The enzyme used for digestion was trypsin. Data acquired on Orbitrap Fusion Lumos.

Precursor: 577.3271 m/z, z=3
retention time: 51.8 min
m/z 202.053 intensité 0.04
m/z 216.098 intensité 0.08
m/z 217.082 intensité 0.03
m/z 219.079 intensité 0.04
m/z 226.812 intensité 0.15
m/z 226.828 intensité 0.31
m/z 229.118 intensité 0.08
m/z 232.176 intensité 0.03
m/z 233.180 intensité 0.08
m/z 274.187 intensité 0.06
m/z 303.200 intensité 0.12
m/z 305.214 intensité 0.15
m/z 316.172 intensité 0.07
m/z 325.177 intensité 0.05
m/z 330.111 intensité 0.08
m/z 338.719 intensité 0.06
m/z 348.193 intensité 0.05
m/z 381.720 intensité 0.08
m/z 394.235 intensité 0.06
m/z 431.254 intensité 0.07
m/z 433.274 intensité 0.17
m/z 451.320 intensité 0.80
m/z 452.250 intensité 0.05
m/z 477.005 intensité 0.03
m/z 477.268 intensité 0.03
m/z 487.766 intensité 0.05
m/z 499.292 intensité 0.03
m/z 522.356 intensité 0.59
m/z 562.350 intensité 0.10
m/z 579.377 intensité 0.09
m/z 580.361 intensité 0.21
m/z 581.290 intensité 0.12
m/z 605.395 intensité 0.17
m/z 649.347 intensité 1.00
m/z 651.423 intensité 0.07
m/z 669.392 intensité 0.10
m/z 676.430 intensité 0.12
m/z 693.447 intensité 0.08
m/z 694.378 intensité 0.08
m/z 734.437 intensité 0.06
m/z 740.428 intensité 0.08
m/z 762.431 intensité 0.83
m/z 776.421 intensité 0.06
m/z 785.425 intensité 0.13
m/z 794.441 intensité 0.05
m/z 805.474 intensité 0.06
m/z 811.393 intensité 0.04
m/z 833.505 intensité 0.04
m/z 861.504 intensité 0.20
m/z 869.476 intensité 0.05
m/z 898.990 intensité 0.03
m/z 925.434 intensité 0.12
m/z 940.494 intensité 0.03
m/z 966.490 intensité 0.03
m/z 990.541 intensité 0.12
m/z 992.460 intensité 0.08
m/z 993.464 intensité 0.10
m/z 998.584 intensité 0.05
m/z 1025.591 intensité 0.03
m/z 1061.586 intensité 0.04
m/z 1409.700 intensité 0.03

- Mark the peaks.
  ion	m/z
y1	451.320
y2	522.356
y3	669.392
y4	740.428
y5	869.476
b1	433.274
b3	649.347
b4	762.431
b5	861.504
b6	990.541
b7	1061.586
y3-CH4SO	605.395
y4-CH4SO	676.430
y5-CH4SO	805.474
a4	734.437
a5	833.505
int. TD	217.082
int. AM[Oxidation]	219.079
int. DL	229.118
intact tag	305.214

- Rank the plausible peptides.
  [TMTpro]-QTDLVEAM[Oxidation]AK[TMTpro] (confidence 99%)

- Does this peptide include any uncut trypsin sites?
  No missed sites.